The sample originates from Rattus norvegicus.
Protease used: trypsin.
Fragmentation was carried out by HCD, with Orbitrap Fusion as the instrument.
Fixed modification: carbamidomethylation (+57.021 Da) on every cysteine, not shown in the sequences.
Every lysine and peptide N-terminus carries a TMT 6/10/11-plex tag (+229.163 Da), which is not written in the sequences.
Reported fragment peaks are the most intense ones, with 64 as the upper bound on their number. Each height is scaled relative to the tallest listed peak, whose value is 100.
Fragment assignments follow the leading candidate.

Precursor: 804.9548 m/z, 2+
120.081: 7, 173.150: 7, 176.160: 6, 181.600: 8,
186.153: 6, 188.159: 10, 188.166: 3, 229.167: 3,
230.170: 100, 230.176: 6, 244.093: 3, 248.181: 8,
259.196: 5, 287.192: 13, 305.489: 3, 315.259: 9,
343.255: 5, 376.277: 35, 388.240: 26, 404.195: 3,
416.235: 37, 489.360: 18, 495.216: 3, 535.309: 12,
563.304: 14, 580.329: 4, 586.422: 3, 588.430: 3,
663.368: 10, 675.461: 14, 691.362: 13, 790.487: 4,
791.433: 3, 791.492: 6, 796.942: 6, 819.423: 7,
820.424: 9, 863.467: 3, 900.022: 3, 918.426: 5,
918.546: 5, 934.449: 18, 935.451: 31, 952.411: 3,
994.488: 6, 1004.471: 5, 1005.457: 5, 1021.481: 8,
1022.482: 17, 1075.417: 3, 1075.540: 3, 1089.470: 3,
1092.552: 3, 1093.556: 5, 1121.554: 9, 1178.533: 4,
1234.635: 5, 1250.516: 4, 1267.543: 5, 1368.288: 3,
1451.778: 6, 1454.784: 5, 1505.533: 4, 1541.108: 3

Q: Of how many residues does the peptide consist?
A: Peptide length = 10 residues.

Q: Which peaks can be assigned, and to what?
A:
376.28  y1 +K
489.36  y2 +L
588.43  y3 +V
675.46  y4 +S
790.49  y5 +D
918.55  y6 +Q
287.19  b1 +G
416.24  b2 +E
563.30  b3 +F
691.36  b4 +Q
819.42  b5 +Q
934.45  b6 +D
1021.48  b7 +S
259.20  a1
388.24  a2
535.31  a3
663.37  a4
244.09  int. QD
404.20  int. FQQ
120.08  imm. F
230.17  cleaved tag

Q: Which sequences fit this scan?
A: GEFQQDSVLK
Assignment confidence: firm

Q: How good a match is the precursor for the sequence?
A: Theory gives m/z 804.9535; the error is then +1.6 ppm.

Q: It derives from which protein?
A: Kirre like nephrin family adhesion molecule 3 (Kirrel3, A0A8I5ZQV3), residues 631 to 640.